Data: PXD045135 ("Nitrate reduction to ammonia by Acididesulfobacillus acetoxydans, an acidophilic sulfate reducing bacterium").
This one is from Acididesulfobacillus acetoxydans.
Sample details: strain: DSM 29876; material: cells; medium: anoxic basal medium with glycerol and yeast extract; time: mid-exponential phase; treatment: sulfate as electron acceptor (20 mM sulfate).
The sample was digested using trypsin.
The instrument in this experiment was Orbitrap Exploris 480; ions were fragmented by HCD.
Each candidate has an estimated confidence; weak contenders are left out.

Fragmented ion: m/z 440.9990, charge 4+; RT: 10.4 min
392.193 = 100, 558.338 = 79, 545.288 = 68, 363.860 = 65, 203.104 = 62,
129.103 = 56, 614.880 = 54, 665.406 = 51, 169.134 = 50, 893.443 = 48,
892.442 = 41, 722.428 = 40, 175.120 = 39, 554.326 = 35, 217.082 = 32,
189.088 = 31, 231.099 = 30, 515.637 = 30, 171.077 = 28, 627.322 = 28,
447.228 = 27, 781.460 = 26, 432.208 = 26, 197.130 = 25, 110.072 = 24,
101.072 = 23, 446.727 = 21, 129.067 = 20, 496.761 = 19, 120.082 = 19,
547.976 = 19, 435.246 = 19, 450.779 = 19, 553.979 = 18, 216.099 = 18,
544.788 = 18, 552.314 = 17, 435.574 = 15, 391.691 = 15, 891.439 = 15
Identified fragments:
y1: 175.12
y7²⁺: 450.78
y9²⁺: 558.34
y10²⁺: 614.88
y11²⁺: 665.41
y12²⁺: 722.43
y13³⁺: 515.64
y14³⁺: 553.98
b2: 217.08
a2: 189.09
imm Q: 101.07
Putative peptide: TDTNTLSKIQEKARR 99%
Formula: C72H129N25O26; Calculated monoisotopic mass: 1759.9541 Da; Backbone bonds with an ion: 8 of 14; Observed mass: 1759.967 Da; Residues the ladder does not order: S7-K8, I9-R14